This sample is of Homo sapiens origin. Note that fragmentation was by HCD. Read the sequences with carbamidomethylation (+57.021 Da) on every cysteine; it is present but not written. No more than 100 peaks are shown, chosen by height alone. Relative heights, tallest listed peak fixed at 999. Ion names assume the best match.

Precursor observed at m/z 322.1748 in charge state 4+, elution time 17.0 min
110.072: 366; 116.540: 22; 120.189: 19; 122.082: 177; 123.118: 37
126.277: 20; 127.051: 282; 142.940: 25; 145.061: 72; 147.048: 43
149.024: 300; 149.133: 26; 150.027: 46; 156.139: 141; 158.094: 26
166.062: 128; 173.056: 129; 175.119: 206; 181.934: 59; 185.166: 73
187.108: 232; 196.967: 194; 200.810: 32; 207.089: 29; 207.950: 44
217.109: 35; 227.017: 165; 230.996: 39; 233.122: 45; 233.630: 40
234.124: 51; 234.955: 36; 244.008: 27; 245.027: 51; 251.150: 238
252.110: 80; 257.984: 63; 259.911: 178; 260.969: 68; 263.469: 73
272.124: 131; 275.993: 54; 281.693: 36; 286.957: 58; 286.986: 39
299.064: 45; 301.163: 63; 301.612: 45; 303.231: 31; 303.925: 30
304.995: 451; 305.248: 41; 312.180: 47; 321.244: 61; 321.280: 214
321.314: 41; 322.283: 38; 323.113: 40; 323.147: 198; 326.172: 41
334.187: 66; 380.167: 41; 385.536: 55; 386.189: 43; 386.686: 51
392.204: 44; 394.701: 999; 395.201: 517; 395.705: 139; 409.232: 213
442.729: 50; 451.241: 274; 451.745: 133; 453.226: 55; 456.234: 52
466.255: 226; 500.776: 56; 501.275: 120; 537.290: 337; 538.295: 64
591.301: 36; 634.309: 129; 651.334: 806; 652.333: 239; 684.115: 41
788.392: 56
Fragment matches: 110.072 Imm-H | 145.061 internal GD-CO | 158.094 y1-NH3 | 173.056 internal GD | 175.119 y1 | 233.630 y4 2+ | 251.150 internal IH | 252.110 internal HN | 263.469 y7 3+ | 272.124 internal GDV | 301.163 y8 3+ | 312.180 y2 | 323.147 internal HNA | 326.172 y6 2+ | 334.187 y9 3+ | 380.167 internal HNAG | 386.189 y7-NH3 2+ | 392.204 y3-NH3 | 394.701 y7 2+ | 395.201 y7 2+ M+1 | 395.705 y7 2+ M+2 | 409.232 y3 | 442.729 y8-NH3 2+ | 451.241 y8 2+ | 451.745 y8 2+ M+1 | 466.255 y4 | 500.776 y9 2+ | 537.290 y5 | 538.295 y5 M+1 | 634.309 y6-NH3 | 651.334 y6 | 652.333 y6 M+1 | 788.392 y7
Plausible peptides:
1) IGDVIHNAGPHR (0.99)
Modified residues: none | Formula: C55H88N20O16 | Monoisotopic mass: 1284.6687 Da | Mass error: +1.1 ppm | Organism: Homo sapiens | Precursor neutral mass: 1284.670 Da